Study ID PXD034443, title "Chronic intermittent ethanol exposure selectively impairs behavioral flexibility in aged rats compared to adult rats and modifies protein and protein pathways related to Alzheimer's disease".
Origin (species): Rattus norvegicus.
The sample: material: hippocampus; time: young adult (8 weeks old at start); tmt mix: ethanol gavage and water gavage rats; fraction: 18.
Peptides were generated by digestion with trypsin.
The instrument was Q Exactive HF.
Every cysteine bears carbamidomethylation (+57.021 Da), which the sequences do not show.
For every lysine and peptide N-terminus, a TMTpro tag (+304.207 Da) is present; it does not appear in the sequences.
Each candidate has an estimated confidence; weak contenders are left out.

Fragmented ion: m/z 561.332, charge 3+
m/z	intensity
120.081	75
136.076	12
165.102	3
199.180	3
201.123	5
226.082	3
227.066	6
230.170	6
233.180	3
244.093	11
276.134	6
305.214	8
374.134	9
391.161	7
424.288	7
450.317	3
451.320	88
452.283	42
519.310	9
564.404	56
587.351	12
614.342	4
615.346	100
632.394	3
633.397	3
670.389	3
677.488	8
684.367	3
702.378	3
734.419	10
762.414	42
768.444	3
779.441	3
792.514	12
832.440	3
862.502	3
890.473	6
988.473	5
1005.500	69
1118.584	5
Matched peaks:
y1+: 451.32
y2+: 564.40
y3+: 677.49
y4+: 792.51
b1+: 452.28
b2+: 615.35
b3+: 762.41
b4+: 890.47
b5+: 1005.50
b6+: 1118.58
b5-NH3+: 988.47
a1+: 424.29
a2+: 587.35
a3+: 734.42
internal QD: 244.09
internal FQ: 276.13
internal FQD: 391.16
imm(F): 120.08
imm(Y): 136.08
tag ion: 305.21
Shortlist:
1. FYFQDLIK | near certain
PTMs: only the fixed ones
Elemental formula: C70[13C]14H126N12[15N]4O19
Theoretical neutral mass: 1680.9736 Da
Bonds covered: 7 of 7
From protein: Calcium/calmodulin-dependent protein kinase kinase 2 (Camkk2, O88831)
Location: 290-297
Neutral mass: 1680.974 Da